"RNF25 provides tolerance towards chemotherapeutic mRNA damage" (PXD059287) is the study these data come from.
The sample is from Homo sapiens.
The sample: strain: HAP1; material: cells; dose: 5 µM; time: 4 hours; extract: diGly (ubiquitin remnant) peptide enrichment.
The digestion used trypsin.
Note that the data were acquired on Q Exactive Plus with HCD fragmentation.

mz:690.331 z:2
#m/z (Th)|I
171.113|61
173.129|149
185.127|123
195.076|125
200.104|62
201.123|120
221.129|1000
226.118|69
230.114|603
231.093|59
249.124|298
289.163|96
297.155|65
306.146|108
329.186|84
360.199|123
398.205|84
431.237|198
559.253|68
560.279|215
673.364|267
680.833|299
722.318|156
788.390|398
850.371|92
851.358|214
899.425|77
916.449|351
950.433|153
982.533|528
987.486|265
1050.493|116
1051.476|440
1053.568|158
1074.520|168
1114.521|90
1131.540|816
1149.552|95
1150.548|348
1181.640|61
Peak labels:
internal AQ: 200.10
a2: 221.13
b2: 249.12
y3: 289.16
b3: 306.15
y4: 360.20
y5: 431.24
y6: 560.28
y7: 673.36
y8: 788.39
y9-NH3: 899.43
y9: 916.45
y10: 987.49
y11: 1074.52
y12-NH3: 1114.52
y12: 1131.54
Ranking:
  TFGSAQDLEAAGGR | 99%
Modifications: none
Elemental formula: C57H90N18O22
Monoisotopic mass: 1378.6477 Da
Matched intensity: 51%
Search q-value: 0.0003
From protein: Zinc finger protein 324A (ZNF324, O75467)
Location: 206-219
Taxon: Homo sapiens
Observed mass: 1378.647 Da